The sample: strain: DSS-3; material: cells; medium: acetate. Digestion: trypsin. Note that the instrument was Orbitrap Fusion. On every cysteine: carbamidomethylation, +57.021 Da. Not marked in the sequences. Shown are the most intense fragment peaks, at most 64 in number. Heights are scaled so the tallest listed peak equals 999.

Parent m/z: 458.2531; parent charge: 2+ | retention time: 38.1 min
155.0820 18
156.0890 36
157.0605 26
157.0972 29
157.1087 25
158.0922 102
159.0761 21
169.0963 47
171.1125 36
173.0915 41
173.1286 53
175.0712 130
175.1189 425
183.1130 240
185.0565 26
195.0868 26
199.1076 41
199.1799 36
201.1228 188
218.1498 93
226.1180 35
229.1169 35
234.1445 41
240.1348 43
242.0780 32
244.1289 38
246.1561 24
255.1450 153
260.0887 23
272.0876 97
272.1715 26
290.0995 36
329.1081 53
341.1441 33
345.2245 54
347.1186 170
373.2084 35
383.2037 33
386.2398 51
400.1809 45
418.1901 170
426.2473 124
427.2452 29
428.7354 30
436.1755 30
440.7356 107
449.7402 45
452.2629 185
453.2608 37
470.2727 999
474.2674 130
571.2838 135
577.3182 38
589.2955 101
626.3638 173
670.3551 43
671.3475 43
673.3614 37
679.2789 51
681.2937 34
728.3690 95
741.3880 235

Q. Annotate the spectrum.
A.
y1 175.1189
y2 246.1561
y3 345.2245
y4 474.2674
y5 589.2955
b2 171.1125
b5 571.2838
b6 670.3551
b7 741.3880
y1-H2O 157.1087
y1-NH3 158.0922
y6-NH3 728.3690
p-NH3²⁺ 449.7402

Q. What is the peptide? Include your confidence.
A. GIRDEVAR 0.99
Probable second peptide in the scan: SSDGVPTPR (2+, m/z 458.23): b2 175.0712, y2 272.1715, b3 290.0995, b4 347.1186, y4 470.2727, y6 626.3638